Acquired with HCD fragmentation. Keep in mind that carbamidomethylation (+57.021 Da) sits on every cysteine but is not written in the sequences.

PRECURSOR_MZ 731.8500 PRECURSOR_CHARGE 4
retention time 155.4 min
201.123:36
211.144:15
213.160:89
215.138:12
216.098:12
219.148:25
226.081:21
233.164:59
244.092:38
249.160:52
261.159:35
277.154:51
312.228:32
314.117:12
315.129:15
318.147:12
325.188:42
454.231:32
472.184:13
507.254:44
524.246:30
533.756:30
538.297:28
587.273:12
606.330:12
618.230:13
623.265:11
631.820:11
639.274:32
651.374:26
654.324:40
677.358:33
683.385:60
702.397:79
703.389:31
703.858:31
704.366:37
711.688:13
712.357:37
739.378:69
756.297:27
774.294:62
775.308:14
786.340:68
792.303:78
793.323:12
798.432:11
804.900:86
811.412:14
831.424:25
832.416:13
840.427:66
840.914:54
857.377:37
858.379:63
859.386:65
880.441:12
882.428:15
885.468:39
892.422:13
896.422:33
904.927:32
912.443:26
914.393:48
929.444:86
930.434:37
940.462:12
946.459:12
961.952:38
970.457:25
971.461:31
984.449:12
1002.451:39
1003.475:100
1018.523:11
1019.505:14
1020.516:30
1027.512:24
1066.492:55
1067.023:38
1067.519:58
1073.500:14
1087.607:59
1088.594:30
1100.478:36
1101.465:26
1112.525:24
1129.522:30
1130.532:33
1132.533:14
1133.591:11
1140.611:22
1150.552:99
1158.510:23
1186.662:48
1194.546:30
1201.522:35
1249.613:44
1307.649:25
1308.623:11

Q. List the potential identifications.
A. GPYGSGDSAPLNEAMAVLQHHDAVSGTSR
Certainty: 0.99
Alternative assignments: none

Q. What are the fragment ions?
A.
* 507.254 = y5+
* 606.330 = y6+
* 677.358 = y7+
* 929.444 = y9+
* 1066.492 = y10+
* 533.756 = y10++
* 1194.546 = y11+
* 1307.649 = y12+
* 654.324 = y12++
* 703.858 = y13++
* 739.378 = y14++
* 804.900 = y15++
* 840.427 = y16++
* 904.927 = y17++
* 961.952 = y18++
* 1067.023 = y20++
* 711.688 = y20+++
* 318.147 = b3+
* 792.303 = b9+
* 1002.451 = b11+
* 831.424 = y16-H2O++
* 896.422 = y17-NH3++
* 774.294 = b9-H2O+
* 984.449 = b11-H2O+
* 315.129 = int(NEA)
* 325.188 = int(PLN)
* 454.231 = int(PLNE)
* 704.366 = y13++ M+1
* 1067.519 = y20++ M+1

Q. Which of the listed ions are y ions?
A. y5, y6, y7, y9, y10, y11, y12, y13, y14, y15, y16, y17, y18 and y20.